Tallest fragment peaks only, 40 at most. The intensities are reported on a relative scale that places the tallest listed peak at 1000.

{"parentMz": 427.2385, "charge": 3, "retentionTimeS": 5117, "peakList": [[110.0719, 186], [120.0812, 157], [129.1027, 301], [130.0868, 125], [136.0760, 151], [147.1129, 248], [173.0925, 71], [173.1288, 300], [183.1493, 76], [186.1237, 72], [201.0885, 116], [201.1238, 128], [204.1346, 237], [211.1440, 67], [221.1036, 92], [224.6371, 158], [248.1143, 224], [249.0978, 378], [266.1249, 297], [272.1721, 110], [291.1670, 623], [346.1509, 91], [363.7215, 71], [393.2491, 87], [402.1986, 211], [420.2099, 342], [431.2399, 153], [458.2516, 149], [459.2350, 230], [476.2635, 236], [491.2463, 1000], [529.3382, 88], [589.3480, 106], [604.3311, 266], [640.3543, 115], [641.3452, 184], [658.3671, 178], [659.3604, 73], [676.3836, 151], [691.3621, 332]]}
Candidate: QHPLLSLAESGK [very high]
Mods: none
Molecular formula: C56H94N16O18
Mass error: +0.4 ppm
Intensity explained: 84%
Bond coverage: 9 of 11
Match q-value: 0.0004
Source protein: Surfeit 2 (SURF2, A0A8V1AFQ7)
Protein's organism: Gallus gallus
Stretches of unproven order: Q1-H2, P3-L4
Ions assigned: 110.0719 (Imm-H), 129.1027 (y1-H2O), 130.0868 (y1-NH3), 147.1129 (y1), 173.0925 (internal AE-CO), 173.1288 (internal LS-CO), 183.1493 (internal PL-CO), 186.1237 (y2-H2O), 201.0885 (internal AE), 201.1238 (internal LS), 204.1346 (y2), 211.1440 (internal PL), 248.1143 (b2-H2O), 249.0978 (b2-NH3), 266.1249 (b2), 291.1670 (y3), 346.1509 (b3-NH3), 402.1986 (y4-H2O), 420.2099 (y4), 458.2516 (b4-H2O), 459.2350 (b4-NH3), 476.2635 (b4), 491.2463 (y5), 589.3480 (b5), 604.3311 (y6), 640.3543 (prec++), 658.3671 (b6-H2O), 676.3836 (b6), 691.3621 (y7)

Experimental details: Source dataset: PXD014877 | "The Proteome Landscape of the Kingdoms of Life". The sample: organism: Gallus gallus; fraction: high-pH fraction 7. The proteins underwent trypsin digestion. Measured on Q Exactive (HCD).